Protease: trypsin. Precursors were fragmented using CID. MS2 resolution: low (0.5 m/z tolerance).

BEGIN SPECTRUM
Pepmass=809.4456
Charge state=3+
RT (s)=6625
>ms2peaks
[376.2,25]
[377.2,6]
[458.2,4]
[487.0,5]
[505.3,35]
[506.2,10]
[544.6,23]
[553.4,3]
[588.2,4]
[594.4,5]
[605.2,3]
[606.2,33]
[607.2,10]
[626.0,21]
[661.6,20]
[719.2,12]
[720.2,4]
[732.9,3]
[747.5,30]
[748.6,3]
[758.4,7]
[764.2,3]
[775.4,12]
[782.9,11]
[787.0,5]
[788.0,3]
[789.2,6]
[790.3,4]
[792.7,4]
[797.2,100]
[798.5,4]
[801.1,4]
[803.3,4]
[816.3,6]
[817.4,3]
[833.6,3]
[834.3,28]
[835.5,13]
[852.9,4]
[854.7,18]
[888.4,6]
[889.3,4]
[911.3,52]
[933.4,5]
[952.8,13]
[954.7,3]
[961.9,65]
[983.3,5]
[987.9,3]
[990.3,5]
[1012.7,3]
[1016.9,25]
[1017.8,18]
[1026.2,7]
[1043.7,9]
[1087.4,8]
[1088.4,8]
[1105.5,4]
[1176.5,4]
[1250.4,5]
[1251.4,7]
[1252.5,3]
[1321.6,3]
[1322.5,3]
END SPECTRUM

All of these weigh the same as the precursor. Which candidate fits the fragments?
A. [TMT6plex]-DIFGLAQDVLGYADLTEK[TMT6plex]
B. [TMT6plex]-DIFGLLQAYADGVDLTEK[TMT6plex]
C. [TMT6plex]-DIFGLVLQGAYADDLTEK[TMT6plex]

B. Matched b and y ions stand at 9 for A, 19 for B and 11 for C.

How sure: 0.99
Annotation: 376.2 -> y1, 505.3 -> y2, 606.2 -> y3, 719.2 -> y4, 834.3 -> y5, 933.4 -> y6, 1105.5 -> y8, 1176.5 -> y9, 458.2 -> b2, 605.2 -> b3, 775.4 -> b5, 888.4 -> b6, 626.0 -> b9^2, 1321.6 -> b10, 747.5 -> b12^2, 797.2 -> b13^2, 854.7 -> b14^2, 961.9 -> b16^2, 1016.9 -> b17-18^2, 661.6 -> b10^2 or y10-18^2, 911.3 -> y15^2 or b15^2, 952.8 -> b16-18^2 or b16-17^2, 1087.4 -> b8 or y8-18, 377.2 -> y1+i, 506.2 -> y2+i, 607.2 -> y3+i, 720.2 -> y4+i, 835.5 -> y5+i